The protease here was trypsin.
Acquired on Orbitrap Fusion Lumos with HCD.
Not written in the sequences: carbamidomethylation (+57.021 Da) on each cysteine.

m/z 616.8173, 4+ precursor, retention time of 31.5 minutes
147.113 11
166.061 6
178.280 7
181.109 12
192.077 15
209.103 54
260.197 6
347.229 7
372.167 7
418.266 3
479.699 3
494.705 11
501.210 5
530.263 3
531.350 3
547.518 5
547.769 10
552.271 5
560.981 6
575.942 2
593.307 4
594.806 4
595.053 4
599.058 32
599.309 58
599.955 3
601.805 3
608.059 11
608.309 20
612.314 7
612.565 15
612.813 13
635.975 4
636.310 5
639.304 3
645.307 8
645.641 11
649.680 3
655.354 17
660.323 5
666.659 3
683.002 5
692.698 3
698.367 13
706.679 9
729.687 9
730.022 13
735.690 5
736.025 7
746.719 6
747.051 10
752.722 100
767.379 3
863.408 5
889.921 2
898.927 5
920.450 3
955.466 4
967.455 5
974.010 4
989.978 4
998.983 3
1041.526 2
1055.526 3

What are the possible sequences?
AHYEPADRAREVQWSHLASLK, 99%

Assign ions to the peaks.
y1 (147.113) | a2 (181.109) | b2 (209.103) | y2 (260.197) | y3 (347.229) | b3 (372.167) | y4 (418.266) | b4 (501.210) | y5 (531.350) | y14 3+ (560.981) | y20 4+ (599.058) | y20 4+ iso1 (599.309) | prec-H2O 4+ (612.314) | prec-NH3 4+ (612.565) | prec-NH3 4+ iso1 (612.813) | b16 3+ (645.307) | b16 3+ iso1 (645.641) | y17 3+ (655.354) | b17 3+ (683.002) | y18 3+ (698.367) | b18 3+ (706.679) | b19 3+ (735.690) | b19 3+ iso1 (736.025) | y19 3+ (752.722) | b15-H2O 2+ (889.921) | b15 2+ (898.927) | b16 2+ (967.455) | y17-NH3 2+ (974.010)